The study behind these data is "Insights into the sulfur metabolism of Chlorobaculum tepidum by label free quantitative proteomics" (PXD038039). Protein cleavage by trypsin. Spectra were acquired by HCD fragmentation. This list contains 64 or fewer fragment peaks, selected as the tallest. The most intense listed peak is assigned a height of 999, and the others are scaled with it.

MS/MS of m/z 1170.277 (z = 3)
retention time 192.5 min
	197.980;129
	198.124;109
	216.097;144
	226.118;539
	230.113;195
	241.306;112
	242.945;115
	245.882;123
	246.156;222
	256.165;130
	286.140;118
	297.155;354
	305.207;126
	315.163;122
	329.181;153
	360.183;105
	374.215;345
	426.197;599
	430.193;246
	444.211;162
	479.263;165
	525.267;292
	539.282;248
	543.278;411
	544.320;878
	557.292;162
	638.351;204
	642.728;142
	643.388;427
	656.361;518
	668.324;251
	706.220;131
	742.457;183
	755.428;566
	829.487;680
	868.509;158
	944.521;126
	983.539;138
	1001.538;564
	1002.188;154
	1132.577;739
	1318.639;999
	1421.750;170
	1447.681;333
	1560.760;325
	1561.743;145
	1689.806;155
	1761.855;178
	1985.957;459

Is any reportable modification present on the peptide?
No, there is none to report.

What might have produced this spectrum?
SGAVDIIVIDSVAALVPQAELEGEMGDSVVGLQAR
Est. probability: 0.99

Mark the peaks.
198.12 int PQ-CO
216.10 b(3)
226.12 int PQ
246.16 y(2)
256.17 int AAL
286.14 int AVD
297.16 b(4)-H2O
315.16 b(4)
329.18 int SVAA
374.22 y(3)
426.20 int PQAE
430.19 b(5)
525.27 b(6)-H2O
539.28 int PQAEL
543.28 b(6)
544.32 y(5)
638.35 b(7)-H2O
643.39 y(6)
656.36 b(7)
668.32 int PQAELE
742.46 y(7)
755.43 b(8)
829.49 y(8)
868.51 b(9)
944.52 y(9)
983.54 b(10)
1001.54 y(10)
1132.58 y(11)
1318.64 y(13)
1447.68 y(14)
1560.76 y(15)
1689.81 y(16)
1985.96 y(19)

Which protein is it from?
Protein RecA (recA, O52393), residues 148 to 182.

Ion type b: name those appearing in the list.
b3, b4, b5, b6, b7, b8, b9 and b10.

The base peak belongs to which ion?
Ion: y(13). m/z: 1318.639. Corresponds to the last 13 residues (GEMGDSVVGLQAR), charge 1+.

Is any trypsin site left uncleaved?
No missed sites.